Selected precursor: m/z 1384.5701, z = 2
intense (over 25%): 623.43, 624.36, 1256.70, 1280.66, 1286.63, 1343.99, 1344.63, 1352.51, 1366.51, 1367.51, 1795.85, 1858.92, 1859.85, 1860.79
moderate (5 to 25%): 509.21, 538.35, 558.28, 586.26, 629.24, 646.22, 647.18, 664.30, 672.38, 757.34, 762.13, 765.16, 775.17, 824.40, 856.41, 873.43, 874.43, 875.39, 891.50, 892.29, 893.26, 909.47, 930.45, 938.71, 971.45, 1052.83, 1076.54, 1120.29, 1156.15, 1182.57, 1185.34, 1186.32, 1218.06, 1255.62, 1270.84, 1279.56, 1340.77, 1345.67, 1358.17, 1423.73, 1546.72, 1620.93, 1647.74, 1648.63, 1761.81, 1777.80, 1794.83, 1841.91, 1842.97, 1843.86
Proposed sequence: SSSASNEFVPNTSDNNNNSNNHNM[Oxidation]R at M+1 [0.90]
Modifications: oxidation on M24
Chemical formula: C106H163N39O47S
Calculated mass: 2766.1284 Da
Explained intensity: 34%
Backbone bonds with an ion: 7 of 24
Source protein: SWI/SNF chromatin-remodeling complex subunit SWI1 (SWI1, P09547)
Taxon: Saccharomyces cerevisiae
Precursor neutral mass: 2767.126 Da (M+1 peak)
Marked peaks: 1858.92 is y16, 1859.85 is y16 M+1, 1344.63 is y11, 1280.66 is a13, 1345.67 is y11 M+1, 892.29 is b9-NH3, 909.47 is b9, 891.50 is b9-H2O, 893.26 is b9-NH3 M+1, 1423.73 is b14, 1546.72 is y13, 1340.77 is y24++, 1761.81 is y15, 824.40 is y14++, 1648.63 is y14 M+1, 646.22 is b7-NH3, 1647.74 is y14, 1218.06 is y21++

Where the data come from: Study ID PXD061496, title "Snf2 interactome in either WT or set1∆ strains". The sample was sourced from Saccharomyces cerevisiae. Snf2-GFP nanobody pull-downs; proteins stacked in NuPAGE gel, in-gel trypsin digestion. The sample: material: Snf2-GFP affinity purification; extract: GFP nanobody pull-down, in-gel trypsin digest. The proteins were cleaved with trypsin. The experiment used Orbitrap Fusion as its mass spectrometer. MS2 resolution: low (0.5 m/z tolerance).